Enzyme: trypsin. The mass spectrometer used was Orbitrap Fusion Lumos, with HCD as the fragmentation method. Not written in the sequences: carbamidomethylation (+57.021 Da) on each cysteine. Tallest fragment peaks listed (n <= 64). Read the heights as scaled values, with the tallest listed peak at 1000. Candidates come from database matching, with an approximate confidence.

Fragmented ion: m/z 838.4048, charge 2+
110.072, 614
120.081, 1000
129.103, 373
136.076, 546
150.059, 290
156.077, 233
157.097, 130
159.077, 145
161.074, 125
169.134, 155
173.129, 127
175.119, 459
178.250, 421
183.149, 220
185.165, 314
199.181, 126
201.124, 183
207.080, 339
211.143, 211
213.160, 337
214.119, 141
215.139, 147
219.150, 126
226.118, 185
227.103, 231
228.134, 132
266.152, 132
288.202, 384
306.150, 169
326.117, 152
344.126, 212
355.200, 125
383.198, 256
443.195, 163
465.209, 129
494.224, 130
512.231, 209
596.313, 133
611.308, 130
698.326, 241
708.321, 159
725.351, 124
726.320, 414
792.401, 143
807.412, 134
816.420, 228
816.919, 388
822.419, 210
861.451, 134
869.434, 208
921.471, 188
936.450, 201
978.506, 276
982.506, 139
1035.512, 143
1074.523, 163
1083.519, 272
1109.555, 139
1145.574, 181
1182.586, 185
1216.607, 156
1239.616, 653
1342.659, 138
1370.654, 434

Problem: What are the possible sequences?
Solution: GGFPETHPLFVGMVGM
How sure: 99%

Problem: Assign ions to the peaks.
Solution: 110.072 imm. H | 120.081 imm. F | 150.059 y1 | 207.080 y2 | 306.150 y3 | 465.209 internal PETH | 611.308 b12-H2O^2 | 698.326 a7 | 708.321 b7-H2O | 726.320 b7 | 936.450 b9 | 1083.519 b10 | 1182.586 b11 | 1239.616 b12 | 1342.659 a13 | 1370.654 b13

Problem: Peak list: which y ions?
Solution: y1, y2 and y3.

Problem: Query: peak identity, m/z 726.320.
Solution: Ion b7 is the peak at m/z 726.320: the first 7 residues (GGFPETH), charge 1+.